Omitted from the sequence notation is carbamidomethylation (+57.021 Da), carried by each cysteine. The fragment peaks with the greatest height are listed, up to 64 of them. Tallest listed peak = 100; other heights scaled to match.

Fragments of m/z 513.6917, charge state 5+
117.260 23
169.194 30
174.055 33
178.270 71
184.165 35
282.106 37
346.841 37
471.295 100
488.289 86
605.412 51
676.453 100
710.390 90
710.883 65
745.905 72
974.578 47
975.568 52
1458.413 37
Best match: KHLLLAPSDVAGW(diox)GIFIKDPVQK (40%)
Assignments:
117.260 23 n/a
169.194 30 n/a
174.055 33 n/a
178.270 71 n/a
184.165 35 n/a
282.106 37 n/a
346.841 37 n/a
471.295 100 y4+
488.289 86 b9++
605.412 51 b5+
676.453 100 b6+
710.390 90 y12++
710.883 65 b13++
745.905 72 y13++
974.578 47 y8+
975.568 52 b9+
1458.413 37 n/a

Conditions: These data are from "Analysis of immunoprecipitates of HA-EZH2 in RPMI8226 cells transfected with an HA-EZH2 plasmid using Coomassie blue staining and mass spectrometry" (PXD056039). The biological source of the sample is Homo sapiens. Conditions of this sample: strain: RPMI8226; material: myeloma cell line immunoprecipitate; genotype: transfected with HA-EZH2 plasmid; treatment: anti-HA immunoprecipitation (bait HA-EZH2); extract: anti-HA immunoprecipitate, SDS-PAGE gel band, trypsin digest. The proteins were cleaved with trypsin. Acquisition: HCD on LTQ Orbitrap.